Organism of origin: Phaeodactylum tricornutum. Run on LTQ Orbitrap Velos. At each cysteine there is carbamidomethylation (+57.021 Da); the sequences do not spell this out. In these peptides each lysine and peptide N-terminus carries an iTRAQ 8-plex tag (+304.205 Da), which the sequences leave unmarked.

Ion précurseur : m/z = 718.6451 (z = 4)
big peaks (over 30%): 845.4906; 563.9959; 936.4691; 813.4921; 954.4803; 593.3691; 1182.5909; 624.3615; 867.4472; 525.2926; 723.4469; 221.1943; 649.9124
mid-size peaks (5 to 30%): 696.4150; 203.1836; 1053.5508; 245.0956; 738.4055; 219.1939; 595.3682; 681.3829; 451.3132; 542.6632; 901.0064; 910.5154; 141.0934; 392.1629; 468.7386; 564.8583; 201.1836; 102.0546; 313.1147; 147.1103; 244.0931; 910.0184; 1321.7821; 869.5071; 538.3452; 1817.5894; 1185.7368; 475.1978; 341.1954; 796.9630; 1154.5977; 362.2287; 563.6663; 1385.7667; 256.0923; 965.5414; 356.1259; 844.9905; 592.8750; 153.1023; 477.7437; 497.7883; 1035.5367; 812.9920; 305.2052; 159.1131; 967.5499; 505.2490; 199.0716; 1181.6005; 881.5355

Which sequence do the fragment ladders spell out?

For the precursor at m/z 718.6451 in charge state 4+, the neutral mass is 2870.551 Da.

Reading from the C-terminal end, the y series starts at water plus a proton (19.018):
y1 451.3132: +432.2954 = K(+304.21)
y2 538.3452: +87.0320 = S
y3 595.3682: +57.0230 = G
y4 696.4150: +101.0468 = T
y6 1185.7368: +489.3218 = a gap that fits G + K(+304.21) (order open)
From the final y ion to the whole peptide (MH+): 1685.82 = a gap (residues unknown)

The b ladder begins at 1.007 (a proton) and is read from the N-terminus:
b1 362.2287: +361.2214 = G with the terminal +304.21
b2 525.2926: +163.0639 = Y
b3 624.3615: +99.0689 = V
b4 681.3829: +57.0214 = G
b5 738.4055: +57.0226 = G
b6 867.4472: +129.0417 = E
b7 954.4803: +87.0331 = S
b8 1053.5508: +99.0705 = V
b9 1182.5909: +129.0401 = E

From b 1182.5909, y 1185.7368 and the neutral mass: 504.24 = a gap (residues unknown)

So far the sequence reads GYVGGESVE{504.24}{489.3218}TGSK, with masses in place of the unread parts.

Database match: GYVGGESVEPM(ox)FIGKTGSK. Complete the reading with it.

The gap of 504.24 is PM(ox)FI, calculated 504.241.
The gap of 489.3218 is GK(itraq8), calculated 489.322.
Total: 2870.562 Da calculated, 2870.551 Da from the precursor.

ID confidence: 0.90
Competing matches: GYVGGESVEP(ox)MFIGKTGSK (0.05)
Fragment ions, taking the likeliest candidate:
y(1) 451.3132
y(2) 538.3452
y(3) 595.3682
y(4) 696.4150
y(5)++ 564.8583
y(6) 1185.7368
y(6)++ 593.3691
y(7)++ 649.9124
y(8)++ 723.4469
y(9)++ 796.9630
y(10)++ 845.4906
y(10)+++ 563.9959
y(11)++ 910.0184
b(1) 362.2287
b(2) 525.2926
b(3) 624.3615
b(4) 681.3829
b(5) 738.4055
b(6) 867.4472
b(7) 954.4803
b(8) 1053.5508
b(9) 1182.5909
y(10)-CH4SO++ 813.4921
y(11)-H2O++ 901.0064
b(7)-H2O 936.4691
b(8)-H2O 1035.5367
a(9) 1154.5977
internal GGE 244.0931
internal PM(ox) 245.0956
internal PM(ox)F 392.1629
internal PM(ox)FI 505.2490
imm E 102.0546
tag ion 305.2052
y(11)++ iso1 910.5154